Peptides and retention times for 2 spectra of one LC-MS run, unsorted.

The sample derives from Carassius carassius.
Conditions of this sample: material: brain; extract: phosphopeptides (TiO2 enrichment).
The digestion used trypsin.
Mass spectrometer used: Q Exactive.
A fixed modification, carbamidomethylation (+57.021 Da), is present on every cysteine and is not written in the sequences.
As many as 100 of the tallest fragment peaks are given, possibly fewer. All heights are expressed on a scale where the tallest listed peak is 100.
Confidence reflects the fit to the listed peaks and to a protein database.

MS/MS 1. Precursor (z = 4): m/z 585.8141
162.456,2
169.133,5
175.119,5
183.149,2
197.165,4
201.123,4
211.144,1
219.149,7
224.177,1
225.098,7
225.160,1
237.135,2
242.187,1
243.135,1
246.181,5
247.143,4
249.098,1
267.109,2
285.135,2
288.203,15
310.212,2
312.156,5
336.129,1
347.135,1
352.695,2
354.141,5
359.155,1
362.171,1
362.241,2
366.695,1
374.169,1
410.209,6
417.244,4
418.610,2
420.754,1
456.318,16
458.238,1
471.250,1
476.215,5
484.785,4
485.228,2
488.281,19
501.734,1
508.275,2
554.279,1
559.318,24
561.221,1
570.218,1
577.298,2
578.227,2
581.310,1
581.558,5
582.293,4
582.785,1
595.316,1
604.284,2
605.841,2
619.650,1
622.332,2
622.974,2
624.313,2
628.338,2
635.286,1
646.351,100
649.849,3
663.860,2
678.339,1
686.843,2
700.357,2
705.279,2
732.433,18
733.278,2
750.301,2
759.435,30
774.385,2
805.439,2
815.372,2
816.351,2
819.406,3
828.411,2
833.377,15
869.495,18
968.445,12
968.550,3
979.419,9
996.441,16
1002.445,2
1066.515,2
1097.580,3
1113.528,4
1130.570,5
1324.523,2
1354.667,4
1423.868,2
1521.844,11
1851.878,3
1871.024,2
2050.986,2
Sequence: KISHEHSPVDLEVHFEPLVK, probability 0.99
Annotated peaks: b2-H2O+ = 224.177, b2-NH3+ = 225.160, b2+ = 242.187, y2+ = 246.181, internal PLV = 310.212, internal PVD = 312.156, internal SHE-H2O = 336.129, internal SHE = 354.141, b6++ = 366.695, internal FEP = 374.169, b7++ = 410.209, y4+ = 456.318, b12+++ = 458.238, y8++ = 484.785, b9++ = 508.275, internal PVDLE = 554.279, b5-H2O+ = 577.298, precursor-H2O++++ = 581.310, precursor-NH3++++ = 581.558, b5+ = 595.316, y10++ = 605.841, b11++ = 622.332, b12-NH3++ = 678.339, b12++ = 686.843, y18+++ = 700.357, y6+ = 732.433, b7+ = 819.406, y7+ = 869.495, y8+ = 968.550, y9+ = 1097.580, b10-NH3+ = 1113.528, b10+ = 1130.570, b12-H2O+ = 1354.667, y13+ = 1521.844
Further peaks fit a co-eluting peptide: VFDKDGNGYISAAELR (3+), giving y1+ = 175.119, b2+ = 247.143, y2+ = 288.203, b3+ = 362.171, y3+ = 417.244, y4+ = 488.281, y5+ = 559.318, y6+ = 646.351, y7+ = 759.435, b8+ = 833.377, b9+ = 996.441
RT (min): 70.0

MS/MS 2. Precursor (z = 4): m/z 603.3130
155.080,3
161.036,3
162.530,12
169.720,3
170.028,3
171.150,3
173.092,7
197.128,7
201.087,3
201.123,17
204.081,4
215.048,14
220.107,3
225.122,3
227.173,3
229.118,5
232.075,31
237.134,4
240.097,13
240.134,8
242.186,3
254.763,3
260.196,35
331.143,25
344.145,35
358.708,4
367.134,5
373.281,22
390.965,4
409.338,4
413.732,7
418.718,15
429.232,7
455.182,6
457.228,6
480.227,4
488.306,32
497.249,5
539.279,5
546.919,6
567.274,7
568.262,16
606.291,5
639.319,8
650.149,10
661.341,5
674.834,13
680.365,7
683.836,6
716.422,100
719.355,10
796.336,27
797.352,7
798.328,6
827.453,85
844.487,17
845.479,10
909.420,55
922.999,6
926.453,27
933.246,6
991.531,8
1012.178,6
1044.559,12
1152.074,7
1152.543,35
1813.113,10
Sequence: ACVVHGGDLKDLTAEQLDDILK, probability 0.99
Annotated peaks: internal TA-H2O = 155.080, internal TA = 173.092, internal AE = 201.087, internal DL-CO = 201.123, a2+ = 204.081, internal IL = 227.173, internal DL = 229.118, b2+ = 232.075, internal VH = 237.134, y2-H2O+ = 242.186, y2+ = 260.196, b3+ = 331.143, internal LDD = 344.145, y6++ = 358.708, internal HGGD = 367.134, y3+ = 373.281, y7-H2O++ = 413.732, internal LDDI = 457.228, y4+ = 488.306, a5+ = 539.279, b5+ = 567.274, b11-NH3++ = 568.262, b6-H2O+ = 606.291, b13-H2O++ = 674.834, b13++ = 683.836, y6+ = 716.422, b14++ = 719.355, b8+ = 796.336, y7-NH3+ = 827.453, y7+ = 844.487, b9+ = 909.420, y9+ = 1044.559, b11+ = 1152.543
RT (min): 111.7